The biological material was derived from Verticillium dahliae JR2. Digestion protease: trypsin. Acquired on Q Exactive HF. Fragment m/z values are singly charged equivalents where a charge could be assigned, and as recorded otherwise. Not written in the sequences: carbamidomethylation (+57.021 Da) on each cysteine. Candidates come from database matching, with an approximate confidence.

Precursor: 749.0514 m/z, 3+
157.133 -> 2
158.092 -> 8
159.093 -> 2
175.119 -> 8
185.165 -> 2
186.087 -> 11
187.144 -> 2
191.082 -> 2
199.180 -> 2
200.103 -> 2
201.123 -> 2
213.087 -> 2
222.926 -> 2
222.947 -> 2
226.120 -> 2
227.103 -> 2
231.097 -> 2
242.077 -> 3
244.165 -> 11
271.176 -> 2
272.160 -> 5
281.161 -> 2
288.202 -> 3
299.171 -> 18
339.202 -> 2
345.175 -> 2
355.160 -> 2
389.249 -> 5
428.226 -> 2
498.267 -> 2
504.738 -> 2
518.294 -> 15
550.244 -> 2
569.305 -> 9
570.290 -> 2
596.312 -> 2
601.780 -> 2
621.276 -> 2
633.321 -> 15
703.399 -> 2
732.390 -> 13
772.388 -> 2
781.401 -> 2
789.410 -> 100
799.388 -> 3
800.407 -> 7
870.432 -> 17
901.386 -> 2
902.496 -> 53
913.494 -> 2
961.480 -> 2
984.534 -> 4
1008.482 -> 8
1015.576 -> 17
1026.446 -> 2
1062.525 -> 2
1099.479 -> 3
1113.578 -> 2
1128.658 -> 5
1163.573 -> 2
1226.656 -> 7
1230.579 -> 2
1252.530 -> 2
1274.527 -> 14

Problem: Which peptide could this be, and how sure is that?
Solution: NAIQAATEASCLILGVDETIR
Confidence: almost certain, 99%

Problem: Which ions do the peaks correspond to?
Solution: a2 158.092, y1 175.119, b2 186.087, QA internal 200.103, TE-18 internal 213.087, TE internal 231.097, a3 271.176, b3-18 281.161, y2 288.202, b3 299.171, y3 389.249, b5 498.267, y4 518.294, b6 569.305, y5 633.321, y6 732.390, y7-17 772.388, y7 789.410, b8 799.388, b9 870.432, y8 902.496, y9 1015.576, b11-18 1099.479, y10 1128.658, b12 1230.579

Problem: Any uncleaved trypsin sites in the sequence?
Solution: Missed sites: 0.

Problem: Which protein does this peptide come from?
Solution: T-complex protein 1 subunit eta (BJF96_g4969, A0A2J8DBN1), residues 504 to 524.

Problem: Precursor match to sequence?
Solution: theoretical_mz=749.0546; error=-4.3 ppm.